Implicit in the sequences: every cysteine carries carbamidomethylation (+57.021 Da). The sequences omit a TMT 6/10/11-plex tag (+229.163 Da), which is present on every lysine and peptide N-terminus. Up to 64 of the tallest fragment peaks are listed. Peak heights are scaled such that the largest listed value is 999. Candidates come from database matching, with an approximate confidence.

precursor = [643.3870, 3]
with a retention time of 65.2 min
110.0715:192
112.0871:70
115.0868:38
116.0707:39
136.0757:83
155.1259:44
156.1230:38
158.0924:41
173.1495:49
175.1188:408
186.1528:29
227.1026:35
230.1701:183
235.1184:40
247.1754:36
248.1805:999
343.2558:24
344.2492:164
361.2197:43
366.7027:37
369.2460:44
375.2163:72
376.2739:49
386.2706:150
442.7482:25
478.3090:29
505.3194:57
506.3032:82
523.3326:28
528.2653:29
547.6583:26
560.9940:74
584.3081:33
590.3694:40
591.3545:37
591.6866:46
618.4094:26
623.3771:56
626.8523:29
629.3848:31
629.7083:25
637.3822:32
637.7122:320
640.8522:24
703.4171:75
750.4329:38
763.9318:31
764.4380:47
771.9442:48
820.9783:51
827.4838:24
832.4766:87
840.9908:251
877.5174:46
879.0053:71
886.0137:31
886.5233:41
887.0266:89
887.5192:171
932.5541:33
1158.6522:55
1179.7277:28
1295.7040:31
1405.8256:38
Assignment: no peptide assigned

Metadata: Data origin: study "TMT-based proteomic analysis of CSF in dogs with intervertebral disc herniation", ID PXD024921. Sampled organism(s): Canis lupus familiaris. Recorded for this sample: material: cerebrospinal fluid; multiplexed groups: intervertebral disc herniation and healthy control, with pooled internal standard. Peptides were generated by digestion with trypsin. Instrument: Q Exactive Plus.